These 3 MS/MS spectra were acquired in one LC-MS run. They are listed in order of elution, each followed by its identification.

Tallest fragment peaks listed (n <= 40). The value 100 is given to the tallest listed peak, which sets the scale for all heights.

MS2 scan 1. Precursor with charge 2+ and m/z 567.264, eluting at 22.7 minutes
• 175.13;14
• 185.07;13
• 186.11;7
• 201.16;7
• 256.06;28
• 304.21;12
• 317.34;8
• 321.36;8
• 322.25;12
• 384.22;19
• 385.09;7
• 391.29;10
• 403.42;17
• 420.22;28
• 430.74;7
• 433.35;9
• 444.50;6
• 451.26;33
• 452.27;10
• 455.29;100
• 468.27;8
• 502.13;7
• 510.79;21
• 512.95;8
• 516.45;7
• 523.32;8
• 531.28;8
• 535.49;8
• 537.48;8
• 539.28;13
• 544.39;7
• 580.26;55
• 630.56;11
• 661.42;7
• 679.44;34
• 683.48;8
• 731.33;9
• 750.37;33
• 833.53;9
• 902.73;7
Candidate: (+42.01)-AAAQAVEEM(+15.99)R [95%]
Molecular formula: C45H76N14O18S
Monoisotopic mass: 1132.5183 Da
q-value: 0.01
Fragment ions: 175.13 (y1) | 185.07 (b2) | 256.06 (b3) | 304.21 (y2-H2O) | 322.25 (y2) | 384.22 (b4) | 385.09 (b4 isotope) | 430.74 (y7-H2O++) | 451.26 (y3) | 452.27 (y3 isotope) | 455.29 (b5) | 510.79 (y9++) | 580.26 (y4) | 661.42 (y5-H2O) | 679.44 (y5) | 683.48 (b7) | 750.37 (y6)

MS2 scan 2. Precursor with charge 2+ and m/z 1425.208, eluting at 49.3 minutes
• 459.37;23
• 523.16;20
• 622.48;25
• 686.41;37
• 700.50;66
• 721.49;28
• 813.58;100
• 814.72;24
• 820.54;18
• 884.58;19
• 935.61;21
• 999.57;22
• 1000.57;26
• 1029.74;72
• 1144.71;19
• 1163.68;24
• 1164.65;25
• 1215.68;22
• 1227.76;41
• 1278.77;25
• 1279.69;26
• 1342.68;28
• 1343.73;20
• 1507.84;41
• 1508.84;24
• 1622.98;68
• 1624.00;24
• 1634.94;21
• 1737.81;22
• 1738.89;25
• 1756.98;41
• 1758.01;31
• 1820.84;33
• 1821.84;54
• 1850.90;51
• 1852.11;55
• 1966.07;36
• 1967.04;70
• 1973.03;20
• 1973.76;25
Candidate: (+304.21)-M(+15.99)AYVVDLDDEYADTDIPTTLIR [99%]
Molecular formula: C118[13C]7H197N28[15N]O44S
Monoisotopic mass: 2848.3995 Da
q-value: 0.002
Fragment ions: 523.16 (b2) | 686.41 (b3) | 700.50 (y6) | 813.58 (y7) | 814.72 (y7 isotope) | 884.58 (b5) | 999.57 (b6) | 1029.74 (y9) | 1144.71 (y10) | 1215.68 (y11) | 1227.76 (b8) | 1342.68 (b9) | 1343.73 (b9 isotope) | 1507.84 (y13) | 1508.84 (y13 isotope) | 1622.98 (y14) | 1624.00 (y14 isotope) | 1634.94 (b11) | 1737.81 (y15) | 1738.89 (y15 isotope) | 1820.84 (b13) | 1850.90 (y16) | 1966.07 (y17)

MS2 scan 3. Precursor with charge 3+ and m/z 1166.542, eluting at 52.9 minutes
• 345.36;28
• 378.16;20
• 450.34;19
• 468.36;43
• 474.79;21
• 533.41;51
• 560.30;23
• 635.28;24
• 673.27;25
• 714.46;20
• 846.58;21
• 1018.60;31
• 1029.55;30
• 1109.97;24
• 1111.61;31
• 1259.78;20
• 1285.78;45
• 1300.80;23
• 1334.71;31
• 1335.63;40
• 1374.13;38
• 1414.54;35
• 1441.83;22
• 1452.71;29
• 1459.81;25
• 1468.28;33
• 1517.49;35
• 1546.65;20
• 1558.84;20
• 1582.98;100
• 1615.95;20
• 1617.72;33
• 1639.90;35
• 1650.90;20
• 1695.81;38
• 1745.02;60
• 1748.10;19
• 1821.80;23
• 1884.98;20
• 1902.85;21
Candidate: (+304.21)-IDQIEDLQDQLEDM(+15.99)M(+15.99)EDANEIQEALGR [90%]
Molecular formula: C136[13C]7H233N38[15N]O58S2
Monoisotopic mass: 3496.6128 Da
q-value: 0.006
Fragment ions: 345.36 (y3) | 533.41 (b2) | 673.27 (y6 or y12++) | 1018.60 (b6) | 1029.55 (y9) | 1259.78 (b8) | 1468.28 (b22-H2O++) | 1615.95 (b11) | 1745.02 (b12)

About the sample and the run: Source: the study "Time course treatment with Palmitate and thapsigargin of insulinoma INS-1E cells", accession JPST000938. Sample: Rattus rattus. The sample: material: INS-1E insulinoma cells; strain: INS-1E. The protease here was trypsin. Measured on LTQ Orbitrap Velos (CID). MS2 resolution: low (0.5 m/z tolerance).